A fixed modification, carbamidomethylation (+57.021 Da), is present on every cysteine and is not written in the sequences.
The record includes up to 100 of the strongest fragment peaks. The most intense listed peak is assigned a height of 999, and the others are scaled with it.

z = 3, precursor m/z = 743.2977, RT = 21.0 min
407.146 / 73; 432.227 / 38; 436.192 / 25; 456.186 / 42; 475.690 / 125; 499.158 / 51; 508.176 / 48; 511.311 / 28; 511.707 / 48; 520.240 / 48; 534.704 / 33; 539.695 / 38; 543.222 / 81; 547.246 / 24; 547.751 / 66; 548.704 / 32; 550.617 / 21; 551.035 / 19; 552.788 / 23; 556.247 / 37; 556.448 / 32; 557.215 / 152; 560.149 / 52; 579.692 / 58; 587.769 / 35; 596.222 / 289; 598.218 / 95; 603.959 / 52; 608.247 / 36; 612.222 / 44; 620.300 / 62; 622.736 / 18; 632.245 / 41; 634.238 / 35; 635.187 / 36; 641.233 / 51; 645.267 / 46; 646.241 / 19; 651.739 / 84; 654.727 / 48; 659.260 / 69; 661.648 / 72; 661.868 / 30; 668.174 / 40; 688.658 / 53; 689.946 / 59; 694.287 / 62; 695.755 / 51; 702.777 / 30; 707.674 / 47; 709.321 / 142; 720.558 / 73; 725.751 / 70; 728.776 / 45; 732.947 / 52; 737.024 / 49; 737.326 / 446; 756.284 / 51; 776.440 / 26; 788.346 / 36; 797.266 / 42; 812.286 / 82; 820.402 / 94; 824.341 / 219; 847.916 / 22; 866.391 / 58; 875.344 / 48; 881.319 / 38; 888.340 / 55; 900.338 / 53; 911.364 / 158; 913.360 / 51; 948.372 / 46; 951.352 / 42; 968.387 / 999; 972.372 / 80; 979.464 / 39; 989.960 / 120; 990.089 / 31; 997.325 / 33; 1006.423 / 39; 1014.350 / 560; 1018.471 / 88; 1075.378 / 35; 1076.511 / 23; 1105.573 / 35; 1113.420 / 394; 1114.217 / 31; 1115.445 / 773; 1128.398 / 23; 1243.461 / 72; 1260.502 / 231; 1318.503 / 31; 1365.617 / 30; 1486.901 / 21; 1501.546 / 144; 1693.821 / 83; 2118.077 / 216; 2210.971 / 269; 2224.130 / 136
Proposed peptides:
#1 VHDECNGSDVFGSDICTCR (prob. 0.99)
Calculated monoisotopic mass: 2226.8729 Da
Matched intensity: 52%
Bonds covered: 10 of 18
Source protein: GTP cyclohydrolase II (PDIGIT_LOCUS6365, A0A9W4UE33)
Protein positions: 342-360
Peak assignments: 436.192: y(3), 456.186: y(7) 2+, 475.690: y(8)-H2O 2+, 499.158: b(9)-NH3 2+, 548.704: b(10)-NH3 2+, 557.215: b(10) 2+, 596.222: y(4), 641.233: b(5), 659.260: b(12) 2+, 702.777: b(13) 2+, 709.321: y(5), 812.286: b(7), 824.341: y(6), 881.319: b(8)-H2O, 888.340: b(16)-NH3 2+, 911.364: y(7), 951.352: y(8)-NH3, 968.387: y(8), 997.325: b(9)-NH3, 1014.350: b(9), 1113.420: b(10), 1115.445: y(9), 1243.461: b(11)-NH3, 1260.502: b(11), 1501.546: b(14)-H2O

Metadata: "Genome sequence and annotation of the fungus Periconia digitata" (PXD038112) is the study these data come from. The sample derives from Periconia digitata. Conditions of this sample: strain: Y3 (CNCM I-4278); material: mycelium. The digestion used trypsin. Instrument of acquisition: timsTOF Pro.